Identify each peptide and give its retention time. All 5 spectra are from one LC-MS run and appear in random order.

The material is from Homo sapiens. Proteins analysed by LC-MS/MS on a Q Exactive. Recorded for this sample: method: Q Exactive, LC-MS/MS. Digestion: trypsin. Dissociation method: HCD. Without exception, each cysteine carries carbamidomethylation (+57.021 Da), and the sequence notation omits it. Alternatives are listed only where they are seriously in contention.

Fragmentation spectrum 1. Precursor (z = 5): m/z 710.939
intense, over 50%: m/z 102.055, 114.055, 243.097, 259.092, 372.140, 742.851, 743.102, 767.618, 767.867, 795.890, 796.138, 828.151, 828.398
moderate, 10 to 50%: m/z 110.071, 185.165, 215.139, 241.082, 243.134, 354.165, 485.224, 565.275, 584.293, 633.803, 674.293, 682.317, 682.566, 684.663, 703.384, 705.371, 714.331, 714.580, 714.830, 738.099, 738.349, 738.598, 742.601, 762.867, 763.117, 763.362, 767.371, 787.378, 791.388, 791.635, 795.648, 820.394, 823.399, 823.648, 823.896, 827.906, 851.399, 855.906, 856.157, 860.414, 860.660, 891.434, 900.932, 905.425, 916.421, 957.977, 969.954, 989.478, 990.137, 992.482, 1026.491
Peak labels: [(705.371, "y5"), (820.394, "y6"), (891.434, "y7"), (992.482, "y8"), (565.275, "y9 2+"), (633.803, "y10 2+"), (905.425, "y15 2+"), (969.954, "y16 2+"), (1026.491, "y17 2+"), (684.663, "y17 3+"), (114.055, "b1"), (243.097, "b2"), (372.140, "b3"), (485.224, "b4"), (584.293, "b5"), (682.317, "y11-H2O 2+"), (102.055, "immonium E"), (110.071, "immonium H")]
Shortlist:
  [Acetyl]-AEELVLERCDLELETNGRDHHTADLCREK	0.99
Eluted at 104.6 min

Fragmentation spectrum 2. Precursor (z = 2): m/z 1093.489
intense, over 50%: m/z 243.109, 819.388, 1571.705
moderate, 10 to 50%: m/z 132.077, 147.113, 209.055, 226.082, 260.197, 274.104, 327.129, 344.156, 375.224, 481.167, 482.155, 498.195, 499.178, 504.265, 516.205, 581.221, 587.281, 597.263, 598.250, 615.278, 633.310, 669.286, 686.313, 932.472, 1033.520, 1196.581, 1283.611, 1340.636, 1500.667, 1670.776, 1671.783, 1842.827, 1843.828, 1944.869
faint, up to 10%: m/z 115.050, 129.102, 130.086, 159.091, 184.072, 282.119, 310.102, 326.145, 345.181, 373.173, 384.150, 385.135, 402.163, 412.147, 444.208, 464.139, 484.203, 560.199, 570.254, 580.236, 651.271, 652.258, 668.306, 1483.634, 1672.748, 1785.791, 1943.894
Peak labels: [(147.113, "y1"), (260.197, "y2"), (375.224, "y3"), (504.265, "y4"), (633.310, "y5"), (819.388, "y6"), (932.472, "y7"), (1033.520, "y8"), (1196.581, "y9"), (1283.611, "y10"), (1340.636, "y11"), (1500.667, "y12"), (1571.705, "y13"), (1670.776, "y14"), (1785.791, "y15"), (1842.827, "y16"), (243.109, "b2"), (344.156, "b3"), (516.205, "b5"), (615.278, "b6"), (686.313, "b7"), (129.102, "y1-H2O"), (130.086, "y1-NH3"), (1483.634, "y12-NH3"), (226.082, "b2-NH3"), (326.145, "b3-H2O"), (327.129, "b3-NH3"), (384.150, "b4-NH3"), (498.195, "b5-H2O"), (499.178, "b5-NH3"), (597.263, "b6-H2O"), (598.250, "b6-NH3"), (668.306, "b7-H2O"), (669.286, "b7-NH3"), (587.281, "a6"), (274.104, "TGD internal"), (373.173, "TGDV internal"), (402.163, "QTGD internal"), (560.199, "WEED internal"), (159.091, "immonium W"), (1671.783, "y14 iso1"), (1843.828, "y16 iso1")]
Shortlist:
  NQTGDVACGSYTLWEEDLK	0.99
Eluted at 132.9 min

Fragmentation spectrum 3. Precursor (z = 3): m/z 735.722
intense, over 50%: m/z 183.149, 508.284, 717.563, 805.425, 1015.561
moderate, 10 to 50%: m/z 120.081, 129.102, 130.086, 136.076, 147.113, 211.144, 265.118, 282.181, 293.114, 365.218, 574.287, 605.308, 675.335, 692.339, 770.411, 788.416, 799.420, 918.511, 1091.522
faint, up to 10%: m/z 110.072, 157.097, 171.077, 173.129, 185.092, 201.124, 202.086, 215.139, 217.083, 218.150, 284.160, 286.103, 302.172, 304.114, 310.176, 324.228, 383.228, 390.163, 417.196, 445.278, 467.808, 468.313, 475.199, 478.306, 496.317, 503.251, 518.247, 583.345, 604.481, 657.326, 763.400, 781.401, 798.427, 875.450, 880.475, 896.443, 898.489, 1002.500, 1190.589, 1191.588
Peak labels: [(147.113, "y1"), (218.150, "y2"), (445.278, "y5"), (605.308, "y6"), (692.339, "y7"), (805.425, "y8"), (918.511, "y9"), (1015.561, "y10"), (508.284, "y10 2+"), (293.114, "b2"), (390.163, "b3"), (503.251, "b4"), (574.287, "b5"), (675.335, "b6"), (788.416, "b7"), (875.450, "b8"), (1091.522, "b10"), (1190.589, "b11"), (129.102, "y1-H2O"), (130.086, "y1-NH3"), (201.124, "y2-NH3"), (657.326, "b6-H2O"), (770.411, "b7-H2O"), (265.118, "a2"), (183.149, "PL-CO internal"), (211.144, "PL internal"), (215.139, "TL internal"), (217.083, "TD internal"), (282.181, "PLA internal"), (284.160, "TLS-H2O internal"), (286.103, "STD-H2O internal"), (302.172, "TLS internal"), (304.114, "STD internal"), (324.228, "PIL internal"), (383.228, "PLAT internal"), (417.196, "LSTD internal"), (496.317, "PLATL internal"), (583.345, "PLATLS internal"), (136.076, "immonium Y"), (1191.588, "b11 iso1")]
Shortlist:
  YEPLATLSTDVPILSCGGLAK	0.99
Eluted at 207.5 min

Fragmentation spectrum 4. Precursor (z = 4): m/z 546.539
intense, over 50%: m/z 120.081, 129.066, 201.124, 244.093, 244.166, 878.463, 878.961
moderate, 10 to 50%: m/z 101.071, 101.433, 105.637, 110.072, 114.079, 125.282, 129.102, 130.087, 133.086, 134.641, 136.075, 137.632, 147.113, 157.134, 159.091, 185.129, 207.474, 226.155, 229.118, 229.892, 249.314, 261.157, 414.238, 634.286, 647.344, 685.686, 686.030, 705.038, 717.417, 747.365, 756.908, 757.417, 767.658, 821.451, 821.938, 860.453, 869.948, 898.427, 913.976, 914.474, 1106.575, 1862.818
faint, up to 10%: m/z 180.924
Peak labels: [(147.113, "y1"), (244.166, "y2"), (634.286, "y5"), (747.365, "y6"), (860.453, "y7"), (756.908, "y12 2+"), (821.451, "y13 2+"), (878.463, "y14 2+"), (913.976, "y15 2+"), (647.344, "y16 3+"), (685.686, "y17 3+"), (129.066, "b2"), (244.093, "b3"), (129.102, "y1-H2O"), (130.087, "y1-NH3"), (226.155, "y2-H2O"), (869.948, "y14-NH3 2+"), (101.071, "a2"), (157.134, "LA-CO internal"), (185.129, "LA internal"), (201.124, "DL-CO internal"), (229.118, "DL internal"), (110.072, "immonium H"), (120.081, "immonium F"), (878.961, "y14 2+ iso1"), (914.474, "y15 2+ iso1")]
Shortlist:
  AGDLANELVRHFLIECTPK	0.99
Eluted at 191.2 min

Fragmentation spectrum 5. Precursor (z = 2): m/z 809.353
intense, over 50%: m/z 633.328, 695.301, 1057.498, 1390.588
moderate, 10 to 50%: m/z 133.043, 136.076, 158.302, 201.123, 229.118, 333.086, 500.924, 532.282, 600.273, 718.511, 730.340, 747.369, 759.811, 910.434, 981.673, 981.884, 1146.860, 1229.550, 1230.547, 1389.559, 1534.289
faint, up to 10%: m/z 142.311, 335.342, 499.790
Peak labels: [(532.282, "y5"), (633.328, "y6"), (747.369, "y7"), (910.434, "y8"), (1057.498, "y9"), (1229.550, "y11"), (1389.559, "y12"), (695.301, "y12 2+"), (759.811, "y13 2+"), (229.118, "b2"), (730.340, "y7-NH3"), (201.123, "a2"), (333.086, "CGD internal"), (133.043, "immonium C(cam)"), (136.076, "immonium Y"), (1230.547, "y11 iso1")]
Shortlist:
  VECGDFYNTGDRGK	0.99
Eluted at 18.1 min